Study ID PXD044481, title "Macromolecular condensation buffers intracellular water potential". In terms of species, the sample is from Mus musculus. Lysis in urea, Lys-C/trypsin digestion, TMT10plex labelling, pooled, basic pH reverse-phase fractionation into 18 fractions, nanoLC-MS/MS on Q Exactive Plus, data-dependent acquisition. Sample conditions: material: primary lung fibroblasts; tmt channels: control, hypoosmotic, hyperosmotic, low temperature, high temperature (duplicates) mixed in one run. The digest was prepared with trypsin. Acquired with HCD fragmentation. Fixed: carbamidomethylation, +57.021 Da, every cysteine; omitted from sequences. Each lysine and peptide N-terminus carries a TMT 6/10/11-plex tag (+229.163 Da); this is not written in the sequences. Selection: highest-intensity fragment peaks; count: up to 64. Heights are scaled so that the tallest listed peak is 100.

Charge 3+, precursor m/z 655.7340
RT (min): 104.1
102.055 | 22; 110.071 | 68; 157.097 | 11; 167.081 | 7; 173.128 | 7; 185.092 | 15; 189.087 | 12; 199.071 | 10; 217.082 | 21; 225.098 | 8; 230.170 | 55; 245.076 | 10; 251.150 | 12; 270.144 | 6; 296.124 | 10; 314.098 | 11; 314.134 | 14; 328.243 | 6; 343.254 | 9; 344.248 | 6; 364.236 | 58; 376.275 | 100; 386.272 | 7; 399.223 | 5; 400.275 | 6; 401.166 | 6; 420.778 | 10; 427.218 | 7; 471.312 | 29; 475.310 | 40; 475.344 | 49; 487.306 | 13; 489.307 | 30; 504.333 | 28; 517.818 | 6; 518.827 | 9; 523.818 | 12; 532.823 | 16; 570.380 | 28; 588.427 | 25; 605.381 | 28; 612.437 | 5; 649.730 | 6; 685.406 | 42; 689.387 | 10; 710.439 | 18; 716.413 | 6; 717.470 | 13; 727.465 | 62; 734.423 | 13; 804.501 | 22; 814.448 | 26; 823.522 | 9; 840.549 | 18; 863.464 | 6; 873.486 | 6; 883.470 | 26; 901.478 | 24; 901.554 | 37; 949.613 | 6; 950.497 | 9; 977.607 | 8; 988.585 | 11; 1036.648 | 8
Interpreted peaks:
376.28: y1 +K
475.34: y2 +V
588.43: y3 +I
717.47: y4 +E
804.50: y5 +S
901.55: y6 +P
988.59: y7 +S
386.27: b1 +R
612.44: b3 +LI
727.47: b4 +D
364.24: b4^2+
840.55: b5 +L
420.78: b5^2+
977.61: b6 +H
489.31: b6^2+
532.82: b7^2+ +S
689.39: b10^2+ +PSE
710.44: b4-17
823.52: b5-17
523.82: b7-18^2+
949.61: a6
649.73: p-18^3+
157.10: int SP-28
167.08: int SP-18
185.09: int SP
189.09: int SE-28
199.07: int SE-18
217.08: int SE
225.10: int HS
251.15: int LH
296.12: int PSE-18
314.13: int PSE
401.17: int SPSE
427.22: int PSEI
102.06: imm. E
110.07: imm. H
230.17: tag ion
Potential peptides:
- RLIDLHSPSEIVK (confidence 99%)
Mods: only the fixed ones; Chemical formula: C83[13C]8H155N21[15N]2O24; Calculated monoisotopic mass: 1964.1824 Da; Bond coverage: 11 of 12; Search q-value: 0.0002; Source protein: Small ribosomal subunit protein uS10 (Rps20, P60867)
Likely also present: LGAVDESLSEETQK (3+), giving b2 400.28, b3 471.31, y2 504.33, b4 570.38, y3 605.38, b5 685.41, y4 734.42, b6 814.45, y5 863.46, b7 901.48, y6 950.50